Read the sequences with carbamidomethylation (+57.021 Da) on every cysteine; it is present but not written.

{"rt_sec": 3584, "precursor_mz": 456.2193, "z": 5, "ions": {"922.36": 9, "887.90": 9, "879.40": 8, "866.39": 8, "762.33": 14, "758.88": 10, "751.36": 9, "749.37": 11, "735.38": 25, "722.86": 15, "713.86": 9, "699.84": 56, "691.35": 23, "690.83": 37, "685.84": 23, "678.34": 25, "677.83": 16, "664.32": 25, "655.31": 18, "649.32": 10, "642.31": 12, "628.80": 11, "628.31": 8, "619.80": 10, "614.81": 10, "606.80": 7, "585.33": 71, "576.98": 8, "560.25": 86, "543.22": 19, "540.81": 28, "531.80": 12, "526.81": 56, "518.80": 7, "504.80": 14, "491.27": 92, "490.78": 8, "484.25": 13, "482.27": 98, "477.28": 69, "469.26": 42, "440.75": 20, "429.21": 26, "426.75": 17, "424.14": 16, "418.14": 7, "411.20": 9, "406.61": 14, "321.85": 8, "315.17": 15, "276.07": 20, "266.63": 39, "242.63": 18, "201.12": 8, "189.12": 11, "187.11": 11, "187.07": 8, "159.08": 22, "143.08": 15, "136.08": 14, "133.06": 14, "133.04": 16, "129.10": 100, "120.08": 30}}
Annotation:
* 560.25 = b5+
* 585.33 = y10++
* 429.21 = b4+
* 159.08 = a2+
* 543.22 = b5-NH3+
* 133.04 = imm C(cam)
* 315.17 = b3+
* 722.86 = y12++
* 136.08 = imm Y
* 762.33 = b7+
* 749.37 = y13-H2O++
* 189.12 = y2+
* 411.20 = b4-H2O+
* 713.86 = y12-H2O++
* 187.07 = b2+
* 418.14 = internal-AACD
Proposed peptides:
- DAKNMMAACDPRHGRYLTVA - fairly high
PTMs: only the fixed ones
Chemical formula: C94H153N31O29S3
Precursor mass error: -0.5 ppm
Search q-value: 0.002
Peptide ends: one end was not made by the enzyme

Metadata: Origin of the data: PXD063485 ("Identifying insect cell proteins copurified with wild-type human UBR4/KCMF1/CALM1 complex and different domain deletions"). Organism of origin: Trichoplusia ni. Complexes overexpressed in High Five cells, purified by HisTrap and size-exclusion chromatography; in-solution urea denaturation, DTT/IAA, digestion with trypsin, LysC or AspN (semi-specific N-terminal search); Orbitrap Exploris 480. Sample conditions: strain: High Five cells; material: purified recombinant human UBR4/KCMF1/CALM1 complex with copurified insect proteins; extract: HisTrap affinity and size-exclusion purification. The proteins underwent Asp-N digestion. Spectra from Orbitrap Exploris 480, fragmentation method HCD.